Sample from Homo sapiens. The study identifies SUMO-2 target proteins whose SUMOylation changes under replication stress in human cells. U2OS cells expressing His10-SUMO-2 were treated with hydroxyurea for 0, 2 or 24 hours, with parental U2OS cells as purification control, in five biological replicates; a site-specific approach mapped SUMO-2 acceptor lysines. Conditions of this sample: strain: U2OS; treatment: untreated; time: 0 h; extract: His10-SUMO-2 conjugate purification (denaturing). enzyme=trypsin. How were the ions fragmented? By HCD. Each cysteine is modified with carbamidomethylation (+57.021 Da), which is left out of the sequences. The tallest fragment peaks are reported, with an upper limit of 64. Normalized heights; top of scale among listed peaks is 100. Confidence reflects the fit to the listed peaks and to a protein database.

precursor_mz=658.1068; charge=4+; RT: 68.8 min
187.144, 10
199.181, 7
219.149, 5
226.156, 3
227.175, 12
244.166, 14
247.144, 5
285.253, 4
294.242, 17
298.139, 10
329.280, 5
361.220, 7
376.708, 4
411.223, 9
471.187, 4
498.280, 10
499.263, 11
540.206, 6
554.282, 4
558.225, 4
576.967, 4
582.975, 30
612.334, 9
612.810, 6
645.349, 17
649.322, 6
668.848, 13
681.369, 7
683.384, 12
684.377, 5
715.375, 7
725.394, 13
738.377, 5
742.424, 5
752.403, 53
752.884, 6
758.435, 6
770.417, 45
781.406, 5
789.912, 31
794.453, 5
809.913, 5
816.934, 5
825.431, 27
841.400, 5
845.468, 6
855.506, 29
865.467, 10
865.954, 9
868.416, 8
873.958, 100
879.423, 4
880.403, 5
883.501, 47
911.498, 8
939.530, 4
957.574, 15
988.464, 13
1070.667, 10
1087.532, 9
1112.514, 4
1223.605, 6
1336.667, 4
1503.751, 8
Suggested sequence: VRQDLASLPAELINQIGNRCHPK 99%
Error: +2.4 ppm
Bond coverage: 11 of 22
Organism: Homo sapiens
Neutral mass: 2628.398 Da
Identified fragments: 199.181 = int(LI-CO), 226.156 = y2-H2O, 227.175 = int(LI), 244.166 = y2, 298.139 = int(PAE), 376.708 = b7-H2O++, 411.223 = int(LPAE), 499.263 = b4, 582.975 = y15+++, 668.848 = y11++, 683.384 = b6, 725.394 = y12++, 742.424 = a7, 752.403 = b7-H2O, 770.417 = b7, 781.406 = y13-NH3++, 789.912 = y13++, 825.431 = y14++, 855.506 = a8, 868.416 = y7, 873.958 = y15++, 883.501 = b8, 1223.605 = y10